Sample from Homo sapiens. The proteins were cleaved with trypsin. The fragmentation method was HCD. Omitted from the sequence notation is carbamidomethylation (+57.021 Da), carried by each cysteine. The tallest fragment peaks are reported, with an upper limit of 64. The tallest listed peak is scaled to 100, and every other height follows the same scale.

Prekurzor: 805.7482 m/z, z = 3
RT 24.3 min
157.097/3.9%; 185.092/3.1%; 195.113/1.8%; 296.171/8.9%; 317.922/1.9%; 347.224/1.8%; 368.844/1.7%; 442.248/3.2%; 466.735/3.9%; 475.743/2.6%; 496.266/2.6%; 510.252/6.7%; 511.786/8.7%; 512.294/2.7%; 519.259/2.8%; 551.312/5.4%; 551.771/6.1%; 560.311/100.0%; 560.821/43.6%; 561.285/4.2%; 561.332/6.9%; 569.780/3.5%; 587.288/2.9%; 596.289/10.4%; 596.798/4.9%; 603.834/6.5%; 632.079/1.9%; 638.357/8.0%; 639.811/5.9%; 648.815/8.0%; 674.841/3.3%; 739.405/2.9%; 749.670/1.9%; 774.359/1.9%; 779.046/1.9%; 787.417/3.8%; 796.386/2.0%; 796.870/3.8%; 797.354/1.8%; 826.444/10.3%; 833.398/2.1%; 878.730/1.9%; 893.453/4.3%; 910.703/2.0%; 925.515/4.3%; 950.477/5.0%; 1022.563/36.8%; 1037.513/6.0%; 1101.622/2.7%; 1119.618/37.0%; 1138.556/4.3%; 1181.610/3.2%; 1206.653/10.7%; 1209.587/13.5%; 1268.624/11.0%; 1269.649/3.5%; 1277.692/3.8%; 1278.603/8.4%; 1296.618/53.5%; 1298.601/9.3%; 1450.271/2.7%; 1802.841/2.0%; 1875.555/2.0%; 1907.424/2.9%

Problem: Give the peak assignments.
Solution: y4 at 442.248; y6 at 638.357; y7 at 739.405; y8 at 826.444; y9 at 925.515; y10 at 1022.563; y10²⁺ at 511.786; y11 at 1119.618; y11²⁺ at 560.311; y12 at 1206.653; y12²⁺ at 603.834; y13 at 1277.692; b2 at 296.171; b8 at 893.453; b9 at 950.477; b9²⁺ at 475.743; b10 at 1037.513; b10²⁺ at 519.259; b11 at 1138.556; b11²⁺ at 569.780; b12 at 1209.587; b13 at 1296.618; b13²⁺ at 648.815; y11-H2O at 1101.622; y11-H2O²⁺ at 551.312; b9-H2O²⁺ at 466.735; b10-H2O²⁺ at 510.252; b12-H2O²⁺ at 596.289; b13-H2O at 1278.603; b13-H2O²⁺ at 639.811; a13 at 1268.624; SP-CO internal at 157.097; SP internal at 185.092; PP internal at 195.113

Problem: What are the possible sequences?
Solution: [Acetyl]-PRPPQSSTGSTASPPVSTPVTGHK
Probability correct: 0.99
Also possible: nothing close

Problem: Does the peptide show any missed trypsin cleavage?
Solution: Missed sites: 0.